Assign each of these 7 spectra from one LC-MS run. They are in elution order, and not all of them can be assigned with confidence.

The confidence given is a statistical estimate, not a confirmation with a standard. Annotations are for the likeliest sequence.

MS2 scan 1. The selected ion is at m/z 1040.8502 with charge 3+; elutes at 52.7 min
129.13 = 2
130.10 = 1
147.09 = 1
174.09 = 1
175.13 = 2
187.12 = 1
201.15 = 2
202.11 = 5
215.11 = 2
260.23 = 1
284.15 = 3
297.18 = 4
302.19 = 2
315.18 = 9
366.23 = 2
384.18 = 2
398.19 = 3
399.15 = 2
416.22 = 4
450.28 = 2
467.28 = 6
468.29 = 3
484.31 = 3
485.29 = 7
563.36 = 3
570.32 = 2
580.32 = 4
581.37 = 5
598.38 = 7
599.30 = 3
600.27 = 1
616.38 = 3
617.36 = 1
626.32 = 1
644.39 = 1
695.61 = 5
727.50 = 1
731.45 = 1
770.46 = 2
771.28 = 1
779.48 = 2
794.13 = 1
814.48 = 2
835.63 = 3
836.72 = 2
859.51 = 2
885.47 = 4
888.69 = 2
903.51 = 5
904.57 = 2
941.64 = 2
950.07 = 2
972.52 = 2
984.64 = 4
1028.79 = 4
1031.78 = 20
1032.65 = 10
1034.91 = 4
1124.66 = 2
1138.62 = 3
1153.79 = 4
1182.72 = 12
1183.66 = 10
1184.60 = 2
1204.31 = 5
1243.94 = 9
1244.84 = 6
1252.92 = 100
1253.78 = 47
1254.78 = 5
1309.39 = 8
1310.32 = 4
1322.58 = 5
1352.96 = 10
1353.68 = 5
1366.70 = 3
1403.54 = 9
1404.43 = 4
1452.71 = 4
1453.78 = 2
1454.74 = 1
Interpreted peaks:
mz,ion
175.13,y1 +R
885.47,y8
1182.72,y11 +PLS
1366.70,y13 +LA
1028.79,y19++
1204.31,y22++ +TYS
1252.92,y23++ +P
1309.39,y24++ +L
1352.96,y25++ +S
1403.54,y26++ +T
202.11,b2 +NS
315.18,b3 +L
416.22,b4 +T
616.38,b6 +SL
1243.94,y23-H2O++
297.18,b3-H2O
398.19,b4-H2O
485.29,b5-H2O
598.38,b6-H2O
617.36,b6 isotope
1183.66,y11 isotope
Best candidate: NSLTSLPTYSSSYSQHLAPLSASTSHINR selected as M+1 (probable, 85%)
Intensity explained: 49% | Bonds covered: 11 of 28 | Taxon: Mus musculus

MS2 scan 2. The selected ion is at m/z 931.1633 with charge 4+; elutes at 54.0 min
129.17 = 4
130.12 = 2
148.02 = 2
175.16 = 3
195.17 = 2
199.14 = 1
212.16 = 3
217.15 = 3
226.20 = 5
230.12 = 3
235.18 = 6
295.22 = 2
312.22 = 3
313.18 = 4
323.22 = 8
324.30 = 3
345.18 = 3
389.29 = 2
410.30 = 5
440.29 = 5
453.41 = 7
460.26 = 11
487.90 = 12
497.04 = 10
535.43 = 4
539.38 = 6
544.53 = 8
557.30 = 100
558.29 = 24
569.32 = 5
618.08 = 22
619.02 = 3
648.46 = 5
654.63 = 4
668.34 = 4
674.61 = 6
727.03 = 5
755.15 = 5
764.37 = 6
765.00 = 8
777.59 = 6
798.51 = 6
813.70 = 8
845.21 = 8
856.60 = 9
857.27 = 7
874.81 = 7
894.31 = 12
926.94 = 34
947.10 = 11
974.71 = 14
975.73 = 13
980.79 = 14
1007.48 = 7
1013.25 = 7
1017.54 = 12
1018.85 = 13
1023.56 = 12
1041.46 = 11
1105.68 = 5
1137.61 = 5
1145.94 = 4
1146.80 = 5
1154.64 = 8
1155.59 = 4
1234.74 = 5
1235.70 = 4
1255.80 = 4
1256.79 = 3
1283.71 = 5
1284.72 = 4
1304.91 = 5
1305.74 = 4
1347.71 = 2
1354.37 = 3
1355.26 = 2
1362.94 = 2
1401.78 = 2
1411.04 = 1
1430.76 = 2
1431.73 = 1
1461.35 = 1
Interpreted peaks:
mz,ion
148.02,y1 +E
235.18,y2 +S
460.26,y4 +PQ
557.30,y5 +P
535.43,b4
648.46,b5 +I
777.59,b6 +E
389.29,b6++
453.41,b8++ +GA
497.04,b9++ +S
1105.68,b10 +L
1234.74,b11 +E
618.08,b11++
1347.71,b12 +L
674.61,b12++
1354.37,b24++
217.15,y2-H2O
345.18,y3-H2O
668.34,y6-NH3
974.71,b9-H2O
487.90,b9-H2O++
544.53,b10-H2O++
1154.64,b21-H3PO4++
1255.80,b23-H3PO4++
947.10,b26-H3PO4+++
129.17,a1
926.94,prec-H2O++++
558.29,y5 isotope
1235.70,b11 isotope
Best candidate: RQLHIEGASLELS(ph)DDDTESKTSDVNDTQPPQSE (unlikely, 30%); or RQLHIEGASLELSDDDTES(ph)KTSDVNDTQPPQSE (unlikely, 20%); or RQLHIEGASLELSDDDTESKTS(ph)DVNDTQPPQSE (unlikely, 15%); or RQLHIEGASLELSDDDTESKT(ph)SDVNDTQPPQSE (unlikely, 15%)
The doubt is over which residue is modified.
Taxon: Mus musculus

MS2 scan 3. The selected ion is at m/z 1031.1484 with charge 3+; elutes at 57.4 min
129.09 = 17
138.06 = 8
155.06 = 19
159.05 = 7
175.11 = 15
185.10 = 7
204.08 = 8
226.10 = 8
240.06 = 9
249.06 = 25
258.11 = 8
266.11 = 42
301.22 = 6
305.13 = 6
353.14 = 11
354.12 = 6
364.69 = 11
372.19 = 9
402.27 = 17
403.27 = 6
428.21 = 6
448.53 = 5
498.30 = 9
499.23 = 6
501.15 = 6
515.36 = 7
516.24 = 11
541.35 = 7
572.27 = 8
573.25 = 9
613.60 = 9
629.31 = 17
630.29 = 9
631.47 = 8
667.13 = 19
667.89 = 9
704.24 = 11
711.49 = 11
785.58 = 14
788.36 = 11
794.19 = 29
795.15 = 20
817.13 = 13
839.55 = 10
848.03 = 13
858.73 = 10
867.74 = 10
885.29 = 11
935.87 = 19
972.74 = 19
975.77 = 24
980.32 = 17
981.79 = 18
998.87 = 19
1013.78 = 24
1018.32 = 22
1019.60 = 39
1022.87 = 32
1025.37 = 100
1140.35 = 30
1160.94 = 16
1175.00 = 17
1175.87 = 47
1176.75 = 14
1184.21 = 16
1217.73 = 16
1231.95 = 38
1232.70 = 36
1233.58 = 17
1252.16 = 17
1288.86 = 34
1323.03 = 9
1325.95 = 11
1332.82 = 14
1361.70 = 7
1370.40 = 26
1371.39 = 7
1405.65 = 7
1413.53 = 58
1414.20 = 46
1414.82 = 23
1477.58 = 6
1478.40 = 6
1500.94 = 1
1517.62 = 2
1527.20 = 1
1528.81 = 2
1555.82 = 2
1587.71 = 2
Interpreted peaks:
mz,ion
175.11,y1 +R
402.27,y3 +AR
364.69,y6++ +PND
1332.82,y11
667.13,y11++
975.77,y17++
1140.35,y20++ +VND
1175.87,y21++ +A
1231.95,y22++ +L
1288.86,y23++ +I
1370.40,y24++ +Y
1413.53,y25++ +S
1477.58,y26++ +Q
266.11,b2 +HQ
353.14,b3 +S
516.24,b4 +Y
629.31,b5 +I
981.79,b18++
1517.62,y13-NH3
249.06,b2-NH3
498.30,b4-H2O
1025.37,prec-H2O+++
159.05,immonium W
403.27,y3 isotope
630.29,b5 isotope
Best candidate: HQSYILAVNDQ(deam)ETGSDTTCWLPNDARR (possible, 55%); or HQSYILAVN(deam)DQETGSDTTCWLPNDARR (unlikely, 15%); or HQSYILAVNDQETGSDTTCWLPNDARR selected as M+1 (unlikely, 5%)

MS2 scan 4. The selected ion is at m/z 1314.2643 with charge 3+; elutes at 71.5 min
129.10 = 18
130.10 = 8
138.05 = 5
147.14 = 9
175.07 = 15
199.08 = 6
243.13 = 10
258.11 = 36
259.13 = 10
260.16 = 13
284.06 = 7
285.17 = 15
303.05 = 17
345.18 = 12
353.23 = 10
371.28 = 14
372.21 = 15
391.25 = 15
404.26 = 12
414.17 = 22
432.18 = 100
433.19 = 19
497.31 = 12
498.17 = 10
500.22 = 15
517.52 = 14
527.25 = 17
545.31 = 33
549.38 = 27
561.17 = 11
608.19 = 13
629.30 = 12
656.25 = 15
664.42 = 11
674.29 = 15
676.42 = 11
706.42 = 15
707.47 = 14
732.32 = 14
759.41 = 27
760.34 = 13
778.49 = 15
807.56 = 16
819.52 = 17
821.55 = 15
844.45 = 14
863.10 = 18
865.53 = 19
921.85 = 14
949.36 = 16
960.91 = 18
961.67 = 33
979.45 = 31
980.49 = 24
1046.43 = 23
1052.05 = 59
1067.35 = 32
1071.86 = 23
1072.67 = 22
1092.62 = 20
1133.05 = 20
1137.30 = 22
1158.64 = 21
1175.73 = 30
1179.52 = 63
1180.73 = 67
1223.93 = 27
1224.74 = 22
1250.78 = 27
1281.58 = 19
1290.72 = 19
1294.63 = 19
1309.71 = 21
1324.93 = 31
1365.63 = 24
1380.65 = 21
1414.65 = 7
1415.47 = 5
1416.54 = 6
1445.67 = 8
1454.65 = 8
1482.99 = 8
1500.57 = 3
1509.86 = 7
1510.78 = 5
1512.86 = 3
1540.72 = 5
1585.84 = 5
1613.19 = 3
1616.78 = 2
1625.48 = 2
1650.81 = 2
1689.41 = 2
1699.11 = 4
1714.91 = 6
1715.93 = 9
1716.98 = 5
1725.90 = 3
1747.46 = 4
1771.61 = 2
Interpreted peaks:
mz,ion
147.14,y1 +K
260.16,y2 +L
391.25,y3 +M
549.38,y5 +SA
664.42,y6 +D
778.49,y7 +N
865.53,y8 +S
979.45,y9 +N
1092.62,y10 +L
1179.52,y11 +S
1365.63,y13 +SV
1509.86,y15 +GS
819.52,y16++ +Q
863.10,y17++ +S
960.91,y19++ +PV
1137.30,y22++ +KGS(ph)
1180.73,y23++ +S
1445.67,y28++
1699.11,y33++
1133.05,y33+++
175.07,b2 +SS
303.05,b3 +Q
432.18,b4 +E
545.31,b5 +I
674.29,b6 +E
949.36,b9 +TSS
1294.63,b12 +CLE
129.10,y1-H2O
243.13,y2-NH3
1625.48,y32-H2O++
285.17,b3-H2O
414.17,b4-H2O
527.25,b5-H2O
656.25,b6-H2O
844.45,b8-H2O
1650.81,b16-H2O
1223.93,y24++ or y36-H3PO4+++
1281.58,prec-H3PO4+++
433.19,b4 isotope
980.49,y9 isotope
1510.78,y15 isotope
Best candidate: SSQEIETSSCLESLSSKGS(ph)PVSQGSSVSLNSNDSAMLK (likely, 65%); or SSQEIETSSCLESLS(ph)SKGSPVSQGSSVSLNSNDSAMLK (unlikely, 10%); or SSQEIETSSCLESLSS(ph)KGSPVSQGSSVSLNSNDSAMLK (unlikely, 10%)
The doubt is over which residue is modified.
Taxon: Mus musculus

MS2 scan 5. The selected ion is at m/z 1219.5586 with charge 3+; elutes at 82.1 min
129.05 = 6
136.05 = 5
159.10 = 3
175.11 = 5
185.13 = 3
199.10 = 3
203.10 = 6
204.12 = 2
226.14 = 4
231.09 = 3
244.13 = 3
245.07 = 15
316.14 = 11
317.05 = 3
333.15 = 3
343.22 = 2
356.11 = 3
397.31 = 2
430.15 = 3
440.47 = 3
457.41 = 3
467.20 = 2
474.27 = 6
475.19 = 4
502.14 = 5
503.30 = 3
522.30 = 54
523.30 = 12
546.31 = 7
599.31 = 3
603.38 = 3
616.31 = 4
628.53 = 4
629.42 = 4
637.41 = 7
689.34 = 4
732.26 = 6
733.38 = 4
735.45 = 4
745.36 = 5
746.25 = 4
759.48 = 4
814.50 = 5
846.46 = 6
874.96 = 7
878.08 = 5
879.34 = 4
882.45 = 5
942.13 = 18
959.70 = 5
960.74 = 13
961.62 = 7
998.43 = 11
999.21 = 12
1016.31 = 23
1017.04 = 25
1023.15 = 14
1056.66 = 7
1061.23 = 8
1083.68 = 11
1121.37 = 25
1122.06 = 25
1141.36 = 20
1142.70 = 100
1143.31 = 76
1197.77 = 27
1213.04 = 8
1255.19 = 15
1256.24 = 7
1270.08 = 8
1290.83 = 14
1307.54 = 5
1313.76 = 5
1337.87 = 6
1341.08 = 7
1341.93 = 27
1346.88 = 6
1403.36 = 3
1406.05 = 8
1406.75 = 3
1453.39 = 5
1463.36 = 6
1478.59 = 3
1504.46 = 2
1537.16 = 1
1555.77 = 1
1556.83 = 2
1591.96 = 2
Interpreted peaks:
mz,ion
175.11,y1 +R
522.30,y4 +PSY
637.41,y5 +D
942.13,y17++
998.43,y18++ +I
1141.36,y21++ +GLD
1197.77,y22++ +L
1255.19,y23++ +D
1290.83,y24++ +A
1341.08,y25++ +T
1142.70,y31+++
231.09,b2 +TE
546.31,b5 +PM(ox)A
732.26,b6 +W
846.46,b7 +N
203.10,a2
136.05,immonium Y
159.10,immonium W
523.30,y4 isotope
Best candidate: TEPM(ox)AWNETADLGLDIGAQGEALGYRQDDPSYR selected as M+1 (likely, 80%)

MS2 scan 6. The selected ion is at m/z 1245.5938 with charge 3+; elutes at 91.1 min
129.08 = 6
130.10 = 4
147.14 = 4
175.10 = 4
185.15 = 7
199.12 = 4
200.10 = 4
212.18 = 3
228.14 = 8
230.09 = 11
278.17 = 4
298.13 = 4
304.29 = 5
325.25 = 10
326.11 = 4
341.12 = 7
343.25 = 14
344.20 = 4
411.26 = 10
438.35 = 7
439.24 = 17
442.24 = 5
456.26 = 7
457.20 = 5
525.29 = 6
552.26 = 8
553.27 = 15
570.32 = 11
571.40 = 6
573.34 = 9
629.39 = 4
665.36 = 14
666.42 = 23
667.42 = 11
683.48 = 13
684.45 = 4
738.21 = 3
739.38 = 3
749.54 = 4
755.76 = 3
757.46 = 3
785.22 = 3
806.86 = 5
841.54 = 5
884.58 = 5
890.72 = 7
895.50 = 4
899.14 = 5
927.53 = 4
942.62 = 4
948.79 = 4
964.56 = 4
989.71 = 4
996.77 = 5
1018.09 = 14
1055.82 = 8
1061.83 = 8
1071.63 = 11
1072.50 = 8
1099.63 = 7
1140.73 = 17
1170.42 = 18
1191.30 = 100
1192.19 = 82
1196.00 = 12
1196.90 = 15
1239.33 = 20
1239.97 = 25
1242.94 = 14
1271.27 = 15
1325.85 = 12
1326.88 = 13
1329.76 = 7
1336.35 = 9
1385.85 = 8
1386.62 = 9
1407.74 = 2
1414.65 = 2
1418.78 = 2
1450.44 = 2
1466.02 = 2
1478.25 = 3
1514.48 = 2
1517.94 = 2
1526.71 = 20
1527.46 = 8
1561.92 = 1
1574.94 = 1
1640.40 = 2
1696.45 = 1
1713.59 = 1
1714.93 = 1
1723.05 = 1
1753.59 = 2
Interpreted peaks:
mz,ion
175.10,y1 +R
304.29,y2 +E
948.79,y16++
1170.42,y20++
1478.25,y26++
1526.71,y27++ +P
1055.82,y28+++ +I
1640.40,y29++ +N
230.09,b2 +QT
343.25,b3 +L
456.26,b4 +I
570.32,b5 +N
683.48,b6 +I
964.56,b9 +PAL
212.18,b2-H2O
325.25,b3-H2O
438.35,b4-H2O
439.24,b4-NH3
552.26,b5-H2O
553.27,b5-NH3
665.36,b6-H2O
666.42,b6-NH3
1239.97,prec-H2O+++
667.42,b6-NH3 isotope
684.45,b6 isotope
Best candidate: QTLINIPALNDSDSEVEDISEIESN(deam)RSFSPEER (unlikely, 35%); or QTLINIPALN(deam)DSDSEVEDISEIESNRSFSPEER (unlikely, 30%)
The doubt is over which residue is modified.

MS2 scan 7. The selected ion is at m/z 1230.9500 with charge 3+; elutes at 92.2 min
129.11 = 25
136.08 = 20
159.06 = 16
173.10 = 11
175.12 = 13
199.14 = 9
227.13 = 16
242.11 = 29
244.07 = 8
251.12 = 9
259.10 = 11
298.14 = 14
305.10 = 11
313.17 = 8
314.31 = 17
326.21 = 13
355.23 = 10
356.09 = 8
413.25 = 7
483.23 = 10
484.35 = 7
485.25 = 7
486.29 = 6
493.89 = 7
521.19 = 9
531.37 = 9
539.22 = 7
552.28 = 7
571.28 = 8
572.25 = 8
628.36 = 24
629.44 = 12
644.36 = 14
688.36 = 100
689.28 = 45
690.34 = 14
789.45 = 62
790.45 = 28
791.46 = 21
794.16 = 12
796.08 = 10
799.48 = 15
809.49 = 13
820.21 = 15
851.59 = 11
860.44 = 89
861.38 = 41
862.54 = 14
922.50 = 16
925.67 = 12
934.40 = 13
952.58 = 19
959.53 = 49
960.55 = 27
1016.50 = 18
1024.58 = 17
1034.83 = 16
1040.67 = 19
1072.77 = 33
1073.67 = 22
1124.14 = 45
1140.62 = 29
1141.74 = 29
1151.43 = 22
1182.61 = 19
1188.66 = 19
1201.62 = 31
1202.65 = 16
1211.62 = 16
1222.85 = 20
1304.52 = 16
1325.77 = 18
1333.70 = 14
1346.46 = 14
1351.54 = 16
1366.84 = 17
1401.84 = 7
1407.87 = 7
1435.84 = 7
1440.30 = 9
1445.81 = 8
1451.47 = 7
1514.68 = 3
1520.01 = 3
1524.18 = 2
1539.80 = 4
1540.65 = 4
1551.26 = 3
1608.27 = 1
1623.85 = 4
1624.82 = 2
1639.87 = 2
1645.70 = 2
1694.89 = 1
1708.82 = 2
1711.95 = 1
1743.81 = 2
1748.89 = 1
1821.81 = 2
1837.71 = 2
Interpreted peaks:
mz,ion
175.12,y1 +R
688.36,y6
789.45,y7 +T
860.44,y8 +A
959.53,y9 +V
1201.62,y11 +EL
1034.83,y19++
355.23,b3 +IQL
483.23,b4 +K
1435.84,b12
1623.85,b14 +TS
925.67,b16++ +PE
1366.84,b24++
1551.26,b28++
244.07,y2-H2O
242.11,b2 or b4++
1072.77,y10 or b9
136.08,immonium Y
689.28,y6 isotope
790.45,y7 isotope
861.38,y8 isotope
960.55,y9 isotope
1202.65,y11 isotope
1624.82,b14 isotope
Best candidate: IQLKPEQ(deam)FSSYLTSPEVGFSSYELVATPNNTSR (likely, 65%); or IQLKPEQFSSYLTSPEVGFSSYELVATPNNTSR selected as M+1 (unlikely, 15%)
Either deamidation, or the instrument picked a heavier isotope.

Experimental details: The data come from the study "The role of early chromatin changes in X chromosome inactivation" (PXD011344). Origin (species): Mus musculus. Recorded for this sample: strain: TX1072 female embryonic stem cell line or derived clone; material: embryonic stem cell nuclear extract; extract: anti-FLAG immunoprecipitation, on-bead digest. Digested with trypsin. Setup: Orbitrap Fusion, HCD. Fragment masses are of low resolution, good to about 0.5 m/z.